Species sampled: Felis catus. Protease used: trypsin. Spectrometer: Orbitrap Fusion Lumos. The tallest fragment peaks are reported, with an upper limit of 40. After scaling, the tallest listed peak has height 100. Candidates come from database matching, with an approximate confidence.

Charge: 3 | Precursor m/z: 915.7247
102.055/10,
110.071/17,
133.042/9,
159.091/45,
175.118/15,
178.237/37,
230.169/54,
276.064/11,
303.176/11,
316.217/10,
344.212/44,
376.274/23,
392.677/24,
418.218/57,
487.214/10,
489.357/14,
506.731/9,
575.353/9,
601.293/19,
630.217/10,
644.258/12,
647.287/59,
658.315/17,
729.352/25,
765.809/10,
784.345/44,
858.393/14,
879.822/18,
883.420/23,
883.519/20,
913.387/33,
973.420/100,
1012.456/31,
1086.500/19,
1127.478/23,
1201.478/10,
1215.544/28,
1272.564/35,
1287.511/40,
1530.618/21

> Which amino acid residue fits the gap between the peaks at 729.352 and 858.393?
Here the gap is 129.041, a match for glutamate (E) with its residue mass of 129.043.

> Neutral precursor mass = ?
2744.152 Da = 3 × (m/z − 1.00728).

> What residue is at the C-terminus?
It is arginine (R).

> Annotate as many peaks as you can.
immonium E (102.055) | immonium H (110.071) | immonium C(cam) (133.042) | immonium W (159.091) | y1 (175.118) | tag ion (230.169) | internal-C[Carbamidomethyl]D (276.064) | a1 (316.217) | b1 (344.212) | y7^2 (392.677) | y3 (418.218) | y9^2 (506.731) | b3 (601.293) | internal-PC[Carbamidomethyl]GAED (630.217) | y11^2 (644.258) | y6 (647.287) | b4 (658.315) | b5 (729.352) | y13^2 (765.809) | y7 (784.345) | b6 (858.393) | y8 (913.387) | b7 (973.420) | y9 (1012.456) | b8 (1086.500) | y10 (1127.478) | y21^2 (1201.478) | b9 (1215.544) | b10 (1272.564) | y11 (1287.511) | y13 (1530.618)

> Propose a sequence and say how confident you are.
[TMT6plex]-NPC[Carbamidomethyl]GAEDLEGWC[Carbamidomethyl]DVEHGGDGWR - 99%

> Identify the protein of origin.
F-box protein 2 (FBXO2, A0ABI8ALC5), residues 167 to 188.